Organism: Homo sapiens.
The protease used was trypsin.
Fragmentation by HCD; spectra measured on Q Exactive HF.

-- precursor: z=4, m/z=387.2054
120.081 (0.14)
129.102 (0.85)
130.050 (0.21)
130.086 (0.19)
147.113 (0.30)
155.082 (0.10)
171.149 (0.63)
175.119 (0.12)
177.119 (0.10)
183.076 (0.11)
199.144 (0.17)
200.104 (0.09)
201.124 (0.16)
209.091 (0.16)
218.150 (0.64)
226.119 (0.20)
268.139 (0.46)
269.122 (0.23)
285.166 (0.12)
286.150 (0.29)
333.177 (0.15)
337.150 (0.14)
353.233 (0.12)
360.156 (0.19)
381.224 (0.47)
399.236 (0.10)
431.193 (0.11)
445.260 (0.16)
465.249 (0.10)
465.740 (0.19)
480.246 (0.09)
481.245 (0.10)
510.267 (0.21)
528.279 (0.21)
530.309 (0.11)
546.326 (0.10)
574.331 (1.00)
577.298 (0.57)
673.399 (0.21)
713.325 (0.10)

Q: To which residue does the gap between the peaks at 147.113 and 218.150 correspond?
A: Taking the difference yields 71.037, in agreement with alanine (A), residue mass 71.037.

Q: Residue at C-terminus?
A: Lysine, written K.

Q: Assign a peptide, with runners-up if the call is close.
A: ERIEAQNKPFDAK [confident, 99%]

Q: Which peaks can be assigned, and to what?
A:
ion	m/z
y1-H2O	129.102
y2	218.150
y5	577.298
b3-H2O	381.224
b2-H2O	268.139
y1	147.113
b2	286.150
b2-NH3	269.122
b4	528.279
b4-H2O	510.267
y8-NH3++	465.740
y1-NH3	130.086
internal PFD	360.156
y2-NH3	201.124
y3	333.177
immonium F	120.081
internal PFDA	431.193
y8-H2O++	465.249
b3	399.236
y4	480.246
internal AQ	200.104

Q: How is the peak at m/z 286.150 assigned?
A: Ion b2 is the peak at m/z 286.150: the first 2 residues (ER), charge 1+.

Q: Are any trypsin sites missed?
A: 1 (after R2).